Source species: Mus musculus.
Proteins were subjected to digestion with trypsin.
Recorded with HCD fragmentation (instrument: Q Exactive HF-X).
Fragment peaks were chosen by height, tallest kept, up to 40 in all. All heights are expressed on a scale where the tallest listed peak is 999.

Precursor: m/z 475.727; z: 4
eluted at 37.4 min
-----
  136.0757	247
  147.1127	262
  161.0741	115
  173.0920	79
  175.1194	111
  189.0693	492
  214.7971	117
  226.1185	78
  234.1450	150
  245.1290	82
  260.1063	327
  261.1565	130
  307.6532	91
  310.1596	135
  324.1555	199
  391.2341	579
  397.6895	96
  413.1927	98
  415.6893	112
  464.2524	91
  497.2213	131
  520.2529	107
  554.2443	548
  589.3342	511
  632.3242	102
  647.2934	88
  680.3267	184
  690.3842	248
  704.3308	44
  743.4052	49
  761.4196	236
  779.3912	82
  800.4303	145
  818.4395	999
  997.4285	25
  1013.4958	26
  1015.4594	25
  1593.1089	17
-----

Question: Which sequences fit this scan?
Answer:
1. RGREDESYNISEVMSK 0.99

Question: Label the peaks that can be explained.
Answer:
Imm-Y	136.0757
y1	147.1127
y2	234.1450
b5++	307.6532
b7++	415.6893
y4	464.2524
b8++	497.2213
b9++	554.2443
y6	680.3267
Probably mixed in: MGATPTPFK (2+, m/z 475.24): b2 189.0693, b3 260.1063, y3 391.2341, y5 589.3342, y6 690.3842, y7 761.4196, y8 818.4395